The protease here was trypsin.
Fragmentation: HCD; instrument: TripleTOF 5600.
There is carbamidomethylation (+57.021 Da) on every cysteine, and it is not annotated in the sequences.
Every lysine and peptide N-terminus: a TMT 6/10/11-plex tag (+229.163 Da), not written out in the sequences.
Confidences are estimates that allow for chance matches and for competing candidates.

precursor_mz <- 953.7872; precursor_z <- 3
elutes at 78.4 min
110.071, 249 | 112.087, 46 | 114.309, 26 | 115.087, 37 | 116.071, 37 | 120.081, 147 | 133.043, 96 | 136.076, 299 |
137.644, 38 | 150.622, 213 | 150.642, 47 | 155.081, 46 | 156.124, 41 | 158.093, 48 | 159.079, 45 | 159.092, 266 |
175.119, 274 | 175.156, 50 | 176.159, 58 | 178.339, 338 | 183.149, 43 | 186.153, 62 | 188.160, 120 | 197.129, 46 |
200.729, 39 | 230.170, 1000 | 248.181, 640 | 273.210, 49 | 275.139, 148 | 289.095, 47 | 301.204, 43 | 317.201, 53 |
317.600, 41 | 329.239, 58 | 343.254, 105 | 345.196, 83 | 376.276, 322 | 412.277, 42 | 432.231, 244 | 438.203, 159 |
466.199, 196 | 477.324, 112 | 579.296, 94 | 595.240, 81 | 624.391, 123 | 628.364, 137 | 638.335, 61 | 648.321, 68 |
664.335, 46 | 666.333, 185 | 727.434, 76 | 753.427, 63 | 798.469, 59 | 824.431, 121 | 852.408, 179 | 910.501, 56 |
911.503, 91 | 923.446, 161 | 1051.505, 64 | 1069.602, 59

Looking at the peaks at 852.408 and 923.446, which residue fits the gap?
Between the peaks lies a gap of 71.038, matching alanine (A), for which the residue mass is 71.037.

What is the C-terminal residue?
Residue: lysine (K).

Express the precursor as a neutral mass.
By the relation M = (m/z − 1.00728) × 3, M is 2858.340 Da.

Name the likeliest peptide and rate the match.
SDFSWAAGQGYCQGGFSAEFTK
Estimated confidence: 0.99

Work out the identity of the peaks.
cleaved tag 230.17
y1 376.28
imm. Y 136.08
imm. W 159.09
b2 432.23
b4 666.33
b5 852.41
b6 923.45
imm. F 120.08
y3 624.39
y2 477.32
imm. C(cam) 133.04
b3 579.30
y6 911.50
b4-H2O 648.32
b8 1051.51
y4 753.43
a4 638.34
b1 317.20